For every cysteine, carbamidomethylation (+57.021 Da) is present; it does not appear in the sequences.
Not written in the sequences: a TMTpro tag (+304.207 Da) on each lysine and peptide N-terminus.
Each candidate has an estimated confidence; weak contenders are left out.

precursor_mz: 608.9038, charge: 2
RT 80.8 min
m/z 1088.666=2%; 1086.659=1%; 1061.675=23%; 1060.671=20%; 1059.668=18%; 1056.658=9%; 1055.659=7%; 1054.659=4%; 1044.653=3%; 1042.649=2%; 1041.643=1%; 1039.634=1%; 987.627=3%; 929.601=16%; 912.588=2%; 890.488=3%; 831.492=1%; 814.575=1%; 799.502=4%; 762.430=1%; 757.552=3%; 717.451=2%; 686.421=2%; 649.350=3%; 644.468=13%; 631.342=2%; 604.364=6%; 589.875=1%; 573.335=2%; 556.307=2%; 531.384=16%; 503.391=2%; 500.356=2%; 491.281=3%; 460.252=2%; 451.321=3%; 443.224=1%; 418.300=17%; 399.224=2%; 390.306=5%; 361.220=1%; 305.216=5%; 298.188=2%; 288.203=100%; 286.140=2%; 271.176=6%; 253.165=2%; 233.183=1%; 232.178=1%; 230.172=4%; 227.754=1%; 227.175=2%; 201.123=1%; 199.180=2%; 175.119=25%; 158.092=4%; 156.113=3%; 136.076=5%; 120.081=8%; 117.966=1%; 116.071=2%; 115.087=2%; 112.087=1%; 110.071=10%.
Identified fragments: 112.087 immonium R-17 | 158.092 y1-17 | 175.119 y1 | 199.180 int. II-28 | 227.175 int. II | 271.176 y2-17 | 286.140 int. LGD | 288.203 y2 | 305.216 cleaved tag | 390.306 a1 | 399.224 int. ILGD | 418.300 b1 | 443.224 y4-17 | 460.252 y4 | 503.391 a2 | 531.384 b2 | 556.307 y5-17 | 573.335 y5 | 644.468 b3 | 686.421 y6 | 757.552 b4 | 799.502 y7 | 814.575 b5 | 929.601 b6
Suggested sequence: LIILGDIR
Estimated probability: 99%
PTMs: only the fixed ones
Precursor mass error: +4.5 ppm
Matched intensity: 59%
Backbone bonds with an ion: 7 of 7
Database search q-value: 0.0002
From protein: DNA helicase B (HELB, Q8NG08)
Observed mass: 1215.793 Da
Residues whose order the peaks leave open: none

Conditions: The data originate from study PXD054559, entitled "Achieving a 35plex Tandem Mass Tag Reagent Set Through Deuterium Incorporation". The biological source of the sample is Homo sapiens. Experimental condition: material: cells. Protein cleavage by trypsin. Frag. method: HCD.